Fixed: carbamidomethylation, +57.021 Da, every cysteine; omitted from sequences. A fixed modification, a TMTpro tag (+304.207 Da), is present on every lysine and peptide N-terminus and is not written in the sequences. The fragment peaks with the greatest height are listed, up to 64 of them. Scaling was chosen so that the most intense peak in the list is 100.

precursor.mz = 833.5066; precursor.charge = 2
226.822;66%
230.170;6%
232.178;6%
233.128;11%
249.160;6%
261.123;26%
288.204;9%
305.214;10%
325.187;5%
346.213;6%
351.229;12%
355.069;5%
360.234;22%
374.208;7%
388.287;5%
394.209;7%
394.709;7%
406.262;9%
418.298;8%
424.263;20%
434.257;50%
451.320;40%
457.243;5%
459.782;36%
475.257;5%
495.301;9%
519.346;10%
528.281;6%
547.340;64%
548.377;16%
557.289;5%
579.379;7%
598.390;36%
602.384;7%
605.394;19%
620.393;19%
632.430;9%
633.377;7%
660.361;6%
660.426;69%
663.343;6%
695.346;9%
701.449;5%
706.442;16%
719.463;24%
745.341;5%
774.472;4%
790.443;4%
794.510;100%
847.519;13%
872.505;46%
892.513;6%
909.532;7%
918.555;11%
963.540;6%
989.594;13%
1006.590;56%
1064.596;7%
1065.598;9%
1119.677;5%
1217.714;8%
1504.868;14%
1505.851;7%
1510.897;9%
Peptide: EIIPDPVFK [99%]
Modifications: only the fixed ones; Formula: C67[13C]14H130N12[15N]4O20; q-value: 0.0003; Protein's organism: Bdellovibrio bacteriovorus; Precursor neutral mass: 1664.999 Da
Peak identities:
305.214  intact tag
406.262  a1
434.257  b1
451.320  y1
519.346  a2
547.340  b2
598.390  y2
632.430  a3
660.426  b3
794.510  y4
872.505  b5
892.513  y5-NH3
909.532  y5
1006.590  y6
1119.677  y7

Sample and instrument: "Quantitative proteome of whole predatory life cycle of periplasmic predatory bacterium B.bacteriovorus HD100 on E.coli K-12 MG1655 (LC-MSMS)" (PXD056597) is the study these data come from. The sample was obtained from Bdellovibrio bacteriovorus HD100. Protein digestion was performed with trypsin. The spectra were recorded on Orbitrap Fusion Lumos.